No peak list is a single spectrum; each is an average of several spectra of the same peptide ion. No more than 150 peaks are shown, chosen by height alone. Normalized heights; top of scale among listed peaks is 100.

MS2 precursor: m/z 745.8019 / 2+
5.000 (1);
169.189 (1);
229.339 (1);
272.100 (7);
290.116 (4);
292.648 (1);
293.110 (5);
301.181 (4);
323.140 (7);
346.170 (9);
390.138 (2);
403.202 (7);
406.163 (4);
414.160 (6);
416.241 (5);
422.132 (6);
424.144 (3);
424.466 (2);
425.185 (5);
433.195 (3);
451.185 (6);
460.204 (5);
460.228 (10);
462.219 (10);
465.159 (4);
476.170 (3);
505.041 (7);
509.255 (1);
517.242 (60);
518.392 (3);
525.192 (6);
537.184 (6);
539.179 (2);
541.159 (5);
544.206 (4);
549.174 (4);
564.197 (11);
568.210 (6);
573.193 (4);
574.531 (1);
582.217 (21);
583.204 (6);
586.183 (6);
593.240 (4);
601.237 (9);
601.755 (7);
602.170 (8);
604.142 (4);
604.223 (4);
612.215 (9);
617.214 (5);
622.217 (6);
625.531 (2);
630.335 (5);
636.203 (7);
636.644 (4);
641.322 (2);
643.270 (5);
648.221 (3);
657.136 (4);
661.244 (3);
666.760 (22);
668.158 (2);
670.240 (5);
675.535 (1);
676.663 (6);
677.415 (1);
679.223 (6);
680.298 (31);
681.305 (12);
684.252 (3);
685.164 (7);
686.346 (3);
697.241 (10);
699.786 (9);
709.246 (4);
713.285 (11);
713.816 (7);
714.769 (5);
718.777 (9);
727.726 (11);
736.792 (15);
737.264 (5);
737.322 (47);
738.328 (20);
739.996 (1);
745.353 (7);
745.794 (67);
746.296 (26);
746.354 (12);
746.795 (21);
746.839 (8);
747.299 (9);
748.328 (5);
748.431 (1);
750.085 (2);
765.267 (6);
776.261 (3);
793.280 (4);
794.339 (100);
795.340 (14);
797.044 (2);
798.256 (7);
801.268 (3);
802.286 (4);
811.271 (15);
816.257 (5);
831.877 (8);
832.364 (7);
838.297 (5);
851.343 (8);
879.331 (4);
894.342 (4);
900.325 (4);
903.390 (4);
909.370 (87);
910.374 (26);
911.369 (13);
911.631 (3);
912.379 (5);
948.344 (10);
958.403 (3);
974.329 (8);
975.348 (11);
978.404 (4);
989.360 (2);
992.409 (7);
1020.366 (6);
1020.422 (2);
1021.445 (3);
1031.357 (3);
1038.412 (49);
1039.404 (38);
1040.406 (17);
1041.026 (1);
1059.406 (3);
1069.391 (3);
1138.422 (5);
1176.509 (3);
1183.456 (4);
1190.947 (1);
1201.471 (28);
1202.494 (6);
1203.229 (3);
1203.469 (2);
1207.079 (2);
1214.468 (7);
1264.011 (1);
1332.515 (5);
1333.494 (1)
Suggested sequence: GTMYEDGGYGGGGGGR, 99%
Modifications: none | Molecular formula: C60H87N19O24S | Theoretical neutral mass: 1489.5892 Da | Matched intensity: 65%
Matched peaks:
y4 346.170
y5 403.202
y6 460.228
y7 517.242
y8 680.298
y9 737.322
y10 794.339
y11 909.370
y12 1038.412
y13 1201.471
y13++ 601.237
y14 1332.515
y14++ 666.760
b3 290.116
b5 582.217
b6 697.241
b8 811.271
b9 974.329
b10 1031.357
y12-H2O 1020.422
y13-H2O 1183.456
b3-H2O 272.100
b5-H2O 564.197
b6-H2O 679.223
b8-H2O 793.280
parent-H2O++ 736.792
parent-NH3++ 737.264
parent++ 745.794
int YE 293.110
int MYE 424.144
int YEDG 465.159
int TMYE 525.192
int MYED 539.179
y8 isotope 681.305
y9 isotope 738.328
parent++ isotope 746.296
parent++ 2nd isotope 746.795
parent++ 3rd isotope 747.299
y10 isotope 795.340
y11 isotope 910.374
y11 2nd isotope 911.369
y11 3rd isotope 912.379
y12 isotope 1039.404
y12 2nd isotope 1040.406
y13 isotope 1202.494

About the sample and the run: The sample was sourced from Zea mays. MS/MS fragmentation: CID.